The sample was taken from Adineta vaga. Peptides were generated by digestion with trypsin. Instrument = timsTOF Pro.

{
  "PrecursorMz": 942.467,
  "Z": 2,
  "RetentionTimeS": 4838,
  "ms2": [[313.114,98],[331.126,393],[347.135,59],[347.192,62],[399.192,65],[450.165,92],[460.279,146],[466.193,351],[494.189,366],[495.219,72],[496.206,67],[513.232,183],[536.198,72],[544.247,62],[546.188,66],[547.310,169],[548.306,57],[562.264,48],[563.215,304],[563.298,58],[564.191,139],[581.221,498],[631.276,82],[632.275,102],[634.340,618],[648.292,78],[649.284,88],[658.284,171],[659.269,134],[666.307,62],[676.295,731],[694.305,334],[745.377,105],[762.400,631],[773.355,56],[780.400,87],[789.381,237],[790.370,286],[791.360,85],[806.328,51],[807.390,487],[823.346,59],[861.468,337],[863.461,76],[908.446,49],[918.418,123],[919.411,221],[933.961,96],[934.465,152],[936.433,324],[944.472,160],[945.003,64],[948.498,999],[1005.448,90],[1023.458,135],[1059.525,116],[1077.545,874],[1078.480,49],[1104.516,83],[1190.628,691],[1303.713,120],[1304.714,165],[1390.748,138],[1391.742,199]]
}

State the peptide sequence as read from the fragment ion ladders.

The precursor at m/z 942.467, charge 2+, has a neutral mass of 1882.919 Da.

The y series is read from the C-terminus and starts from water plus a proton (19.018):
y? 347.192: +328.174 = unidentified residues
y? 460.279: +113.087 = L/I
y? 547.310: +87.031 = S
y? 634.340: +87.030 = S
y? 762.400: +128.060 = Q
y? 861.468: +99.068 = V
y? 948.498: +87.030 = S
y? 1077.545: +129.047 = E
y? 1190.628: +113.083 = L/I
y? 1303.713: +113.085 = L/I
y? 1390.748: +87.035 = S
End of the y ladder to MH+: 493.18 = unidentified residues

b ions, from the N-terminus, starting at a proton (1.007):
b? 331.126: +330.119 = unidentified residues
b? 494.189: +163.063 = Y
b? 581.221: +87.032 = S
b? 694.305: +113.084 = L/I
b? 807.390: +113.085 = L/I
b? 936.433: +129.043 = E
b? 1023.458: +87.025 = S

From these steps alone: [330.119]YSLLESVQSSL[328.174]. L is written for L/I.

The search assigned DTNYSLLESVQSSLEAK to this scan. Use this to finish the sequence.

330.119 Da is DTN, whose residues add up to 330.118.
328.174 Da is EAK, whose residues add up to 328.175.
Its calculated mass is 1882.916 Da, and the precursor gives 1882.919.

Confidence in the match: 99%
Peaks accounted for: 313.11: b3-H2O+; 331.13: b3+; 347.19: y3+; 460.28: y4+; 466.19: a4+; 494.19: b4+; 547.31: y5+; 563.22: b5-H2O+; 564.19: b5-NH3+; 581.22: b5+; 634.34: y6+; 666.31: a6+; 676.30: b6-H2O+; 694.31: b6+; 745.38: y7-NH3+; 762.40: y7+; 789.38: b7-H2O+; 790.37: b7-NH3+; 807.39: b7+; 861.47: y8+; 918.42: b8-H2O+; 919.41: b8-NH3+; 933.96: parent-NH3++; 934.47: parent-NH3++ isotope; 936.43: b8+; 948.50: y9+; 1005.45: b9-H2O+; 1023.46: b9+; 1059.53: y10-H2O+; 1077.55: y10+; 1104.52: b10-H2O+; 1190.63: y11+; 1303.71: y12+; 1304.71: y12+ isotope; 1390.75: y13+; 1391.74: y13+ isotope